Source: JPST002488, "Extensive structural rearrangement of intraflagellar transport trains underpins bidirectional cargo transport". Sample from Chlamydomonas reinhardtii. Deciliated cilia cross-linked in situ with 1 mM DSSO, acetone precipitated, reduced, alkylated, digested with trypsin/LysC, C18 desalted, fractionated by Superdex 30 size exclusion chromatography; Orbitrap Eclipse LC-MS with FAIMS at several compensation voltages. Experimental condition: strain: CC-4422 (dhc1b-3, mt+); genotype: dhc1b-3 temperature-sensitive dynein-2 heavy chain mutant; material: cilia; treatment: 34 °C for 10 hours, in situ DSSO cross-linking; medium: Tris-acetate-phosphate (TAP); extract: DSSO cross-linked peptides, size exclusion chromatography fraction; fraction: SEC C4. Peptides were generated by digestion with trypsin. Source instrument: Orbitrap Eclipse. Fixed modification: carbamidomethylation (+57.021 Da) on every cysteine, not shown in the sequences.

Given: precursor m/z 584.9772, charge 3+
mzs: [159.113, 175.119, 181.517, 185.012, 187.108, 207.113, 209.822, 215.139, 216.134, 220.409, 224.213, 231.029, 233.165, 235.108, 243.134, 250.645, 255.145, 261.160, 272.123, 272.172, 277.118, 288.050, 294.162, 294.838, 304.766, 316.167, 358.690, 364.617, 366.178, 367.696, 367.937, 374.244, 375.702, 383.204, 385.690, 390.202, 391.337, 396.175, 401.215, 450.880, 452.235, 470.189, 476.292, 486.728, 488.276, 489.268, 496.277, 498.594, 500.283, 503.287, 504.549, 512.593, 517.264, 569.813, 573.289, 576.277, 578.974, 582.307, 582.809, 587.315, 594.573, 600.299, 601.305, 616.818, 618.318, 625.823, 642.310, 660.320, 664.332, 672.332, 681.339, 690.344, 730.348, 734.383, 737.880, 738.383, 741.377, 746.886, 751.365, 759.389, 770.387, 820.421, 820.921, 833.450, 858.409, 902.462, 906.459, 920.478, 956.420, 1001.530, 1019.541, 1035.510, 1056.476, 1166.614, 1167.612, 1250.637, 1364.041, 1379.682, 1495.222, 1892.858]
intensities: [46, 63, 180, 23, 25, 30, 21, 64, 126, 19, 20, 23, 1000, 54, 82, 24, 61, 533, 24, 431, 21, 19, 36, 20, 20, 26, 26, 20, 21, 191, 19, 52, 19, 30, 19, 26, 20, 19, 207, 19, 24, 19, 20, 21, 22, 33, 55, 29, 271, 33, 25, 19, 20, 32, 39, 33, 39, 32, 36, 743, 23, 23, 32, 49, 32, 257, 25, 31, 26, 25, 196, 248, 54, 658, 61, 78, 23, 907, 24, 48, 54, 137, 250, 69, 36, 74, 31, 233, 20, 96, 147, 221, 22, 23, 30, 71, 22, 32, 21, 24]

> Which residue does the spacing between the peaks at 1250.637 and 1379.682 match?
The difference is 129.045, which corresponds to glutamate (E), residue mass 129.043.

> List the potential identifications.
#1 LFIESKDSVFSVEPR - 99%

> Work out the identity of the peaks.
159.113: SV-CO internal, 175.119: y1, 187.108: SV internal, 207.113: FS-CO internal, 215.139: IE-CO internal, 216.134: SK internal, 233.165: a2, 235.108: FS internal, 243.134: IE internal, 250.645: y4++, 255.145: y2-NH3, 261.160: b2, 272.172: y2, 294.162: y5++, 358.690: y6-H2O++, 367.696: y6++, 374.244: b3, 383.204: y3-H2O, 390.202: FIE internal, 401.215: y3, 500.283: y4, 503.287: b4, 578.974: prec-H2O+++, 582.307: y10++, 582.809: y10++ isotope, 587.315: y5, 616.818: y11-H2O++, 618.318: b11-H2O++, 625.823: y11++, 681.339: y12-H2O++, 690.344: y12++, 734.383: y6, 737.880: y13-H2O++, 738.383: y13-H2O++ isotope, 741.377: b13++, 746.886: y13++, 820.421: y14++, 820.921: y14++ isotope, 902.462: b8-H2O, 920.478: b8, 1001.530: b9-H2O, 1019.541: b9, 1035.510: y9, 1166.614: b10, 1167.612: b10 isotope, 1250.637: y11, 1379.682: y12

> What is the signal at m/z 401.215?
The peak at m/z 401.215 belongs to y3, i.e. the last 3 residues (EPR), charge 1+.

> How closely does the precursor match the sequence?
Calculation gives m/z 584.9771, hence an error of +0.2 ppm.

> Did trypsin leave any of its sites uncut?
1, after K6.

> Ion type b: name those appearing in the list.
b2, b3, b4, b8, b9, b10 and b13.